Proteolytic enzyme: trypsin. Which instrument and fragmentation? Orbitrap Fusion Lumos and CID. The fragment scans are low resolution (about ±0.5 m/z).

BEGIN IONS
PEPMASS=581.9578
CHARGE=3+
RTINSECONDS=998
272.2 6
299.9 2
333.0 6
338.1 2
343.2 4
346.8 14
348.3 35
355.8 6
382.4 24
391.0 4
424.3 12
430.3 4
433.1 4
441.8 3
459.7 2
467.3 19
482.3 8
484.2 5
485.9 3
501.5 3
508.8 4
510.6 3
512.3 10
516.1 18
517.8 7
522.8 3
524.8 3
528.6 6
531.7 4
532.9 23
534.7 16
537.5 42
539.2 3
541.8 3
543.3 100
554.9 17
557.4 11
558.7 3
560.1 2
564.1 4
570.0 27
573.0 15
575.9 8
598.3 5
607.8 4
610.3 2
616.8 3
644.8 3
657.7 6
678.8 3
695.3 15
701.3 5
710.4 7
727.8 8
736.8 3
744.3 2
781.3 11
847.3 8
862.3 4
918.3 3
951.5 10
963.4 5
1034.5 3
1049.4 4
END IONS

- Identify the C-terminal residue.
  Residue: arginine (R).

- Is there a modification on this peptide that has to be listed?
  Yes, specifically a TMT 6/10/11-plex tag on the N-terminus and phosphorylation on S8.

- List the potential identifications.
  [TMT6plex]-APNPTATS[Phospho]PPASAPR
Match probability: 95%

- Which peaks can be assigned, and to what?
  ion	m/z
y7^2	348.3
b8-H2O^2	516.1
y7	695.3
b6	781.3
b8-H3PO4	951.5
b3	512.3
y9^2	482.3
y10^2	517.8
b5	710.4
y2	272.2
y9	963.4
y6	598.3
b8	1049.4
y8	862.3
y4	430.3
y3	343.2
y12^2	616.8
y10	1034.5

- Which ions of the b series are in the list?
  b3, b5, b6 and b8.